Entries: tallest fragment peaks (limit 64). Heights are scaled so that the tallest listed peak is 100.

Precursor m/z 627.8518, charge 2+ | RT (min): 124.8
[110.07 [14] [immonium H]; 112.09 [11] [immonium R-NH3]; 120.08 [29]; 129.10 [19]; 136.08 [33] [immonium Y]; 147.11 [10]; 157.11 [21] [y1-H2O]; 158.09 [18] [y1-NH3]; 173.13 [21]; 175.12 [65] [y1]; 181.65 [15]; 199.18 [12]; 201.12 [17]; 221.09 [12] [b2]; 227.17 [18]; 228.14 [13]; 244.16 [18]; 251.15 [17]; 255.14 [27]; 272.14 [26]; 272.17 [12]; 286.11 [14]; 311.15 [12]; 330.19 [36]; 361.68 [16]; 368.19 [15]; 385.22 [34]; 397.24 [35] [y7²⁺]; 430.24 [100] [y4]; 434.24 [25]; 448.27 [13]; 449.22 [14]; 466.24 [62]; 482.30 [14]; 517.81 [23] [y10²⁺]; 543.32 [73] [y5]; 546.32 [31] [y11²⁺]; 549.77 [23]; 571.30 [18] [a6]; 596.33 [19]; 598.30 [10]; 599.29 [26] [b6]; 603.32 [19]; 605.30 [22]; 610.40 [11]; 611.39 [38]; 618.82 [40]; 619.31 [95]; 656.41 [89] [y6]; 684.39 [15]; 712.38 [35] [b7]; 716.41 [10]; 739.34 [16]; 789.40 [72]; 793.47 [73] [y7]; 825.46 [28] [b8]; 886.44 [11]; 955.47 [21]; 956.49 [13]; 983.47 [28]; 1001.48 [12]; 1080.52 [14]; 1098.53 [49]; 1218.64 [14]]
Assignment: YGAGLHLIPTGR
Assignment confidence: 0.99
Also possible: none found
PTMs: none
Theoretical neutral mass: 1253.6881 Da
Protein match: Antitoxin VapB27 (vapB27, O07779)
Position in protein: 34-45
Taxon: Mycobacterium tuberculosis
Order not fixed by the main ion series: A3-L5, P9-G11
Likely also present: RPPDWSPFPR [z=2] - 272.17 -> y2, 466.24 -> b4, 603.32 -> y5, 789.40 -> y6, 983.47 -> b8, 1001.48 -> y8, 1080.52 -> b9, 1098.53 -> y9

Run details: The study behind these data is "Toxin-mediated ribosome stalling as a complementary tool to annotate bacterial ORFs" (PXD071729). Source species: Mycobacterium tuberculosis H37Rv. The protein sample was treated with trypsin for digestion. Instrument = Orbitrap Eclipse.